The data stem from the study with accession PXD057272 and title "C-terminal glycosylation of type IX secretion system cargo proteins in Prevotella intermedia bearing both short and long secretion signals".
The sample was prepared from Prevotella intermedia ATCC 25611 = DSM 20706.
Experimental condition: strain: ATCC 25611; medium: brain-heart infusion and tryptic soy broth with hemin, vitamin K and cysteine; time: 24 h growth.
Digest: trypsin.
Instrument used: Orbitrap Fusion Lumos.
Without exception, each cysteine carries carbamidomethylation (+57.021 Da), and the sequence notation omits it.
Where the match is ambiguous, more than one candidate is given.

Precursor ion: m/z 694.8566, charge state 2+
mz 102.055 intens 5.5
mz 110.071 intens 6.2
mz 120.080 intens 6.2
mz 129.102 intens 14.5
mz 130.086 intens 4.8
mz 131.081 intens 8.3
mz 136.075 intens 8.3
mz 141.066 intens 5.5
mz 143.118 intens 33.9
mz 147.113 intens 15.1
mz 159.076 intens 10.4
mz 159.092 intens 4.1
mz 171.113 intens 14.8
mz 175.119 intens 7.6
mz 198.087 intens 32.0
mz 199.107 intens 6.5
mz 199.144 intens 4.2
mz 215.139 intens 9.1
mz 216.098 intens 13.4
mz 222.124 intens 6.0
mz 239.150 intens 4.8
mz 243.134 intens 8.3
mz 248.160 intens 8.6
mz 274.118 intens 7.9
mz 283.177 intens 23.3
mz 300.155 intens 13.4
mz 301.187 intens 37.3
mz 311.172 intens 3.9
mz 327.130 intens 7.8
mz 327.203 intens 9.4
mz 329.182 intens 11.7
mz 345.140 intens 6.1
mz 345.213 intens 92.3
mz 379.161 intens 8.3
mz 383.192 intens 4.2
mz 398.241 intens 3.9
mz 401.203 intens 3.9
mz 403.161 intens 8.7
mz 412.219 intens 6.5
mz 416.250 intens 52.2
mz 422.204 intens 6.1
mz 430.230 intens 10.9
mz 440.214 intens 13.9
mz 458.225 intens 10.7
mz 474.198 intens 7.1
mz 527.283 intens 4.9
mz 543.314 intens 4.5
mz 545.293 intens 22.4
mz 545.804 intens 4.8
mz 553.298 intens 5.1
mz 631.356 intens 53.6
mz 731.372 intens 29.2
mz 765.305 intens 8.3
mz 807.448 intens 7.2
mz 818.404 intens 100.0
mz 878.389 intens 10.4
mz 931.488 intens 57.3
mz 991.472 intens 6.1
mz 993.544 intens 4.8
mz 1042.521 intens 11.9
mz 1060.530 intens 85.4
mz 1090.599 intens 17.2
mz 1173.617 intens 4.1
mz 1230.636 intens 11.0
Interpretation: GTGIELSWEAPTK
Confidence: 50%
Could also be: GTGIEISWEAPTK, 50%
Leucine and isoleucine cannot be told apart here.
Measured neutral mass: 1387.699 Da
Peak identities, taking the likeliest candidate: 102.055 -> imm E | 129.102 -> y1-H2O | 130.086 -> y1-NH3 | 131.081 -> a2 | 141.066 -> b2-H2O | 143.118 -> internal-GI-CO | 147.113 -> y1 | 159.076 -> b2 | 159.092 -> imm W | 171.113 -> internal-GI | 198.087 -> b3-H2O | 199.107 -> internal-PT | 215.139 -> internal-IE-CO | 216.098 -> b3 | 243.134 -> internal-IE | 248.160 -> y2 | 274.118 -> internal-SW | 300.155 -> internal-GIE | 301.187 -> a4 | 311.172 -> b4-H2O | 327.203 -> y3-H2O | 329.182 -> b4 | 345.213 -> y3 | 398.241 -> y4-H2O | 401.203 -> internal-TGIE | 403.161 -> internal-SWE | 416.250 -> y4 | 430.230 -> a5 | 440.214 -> b5-H2O | 458.225 -> b5 | 474.198 -> internal-SWEA | 527.283 -> y5-H2O | 545.293 -> y5 | 553.298 -> b6-H2O | 731.372 -> y6 | 818.404 -> y7 | 931.488 -> y8 | 1042.521 -> y9-H2O | 1060.530 -> y9 | 1173.617 -> y10 | 1230.636 -> y11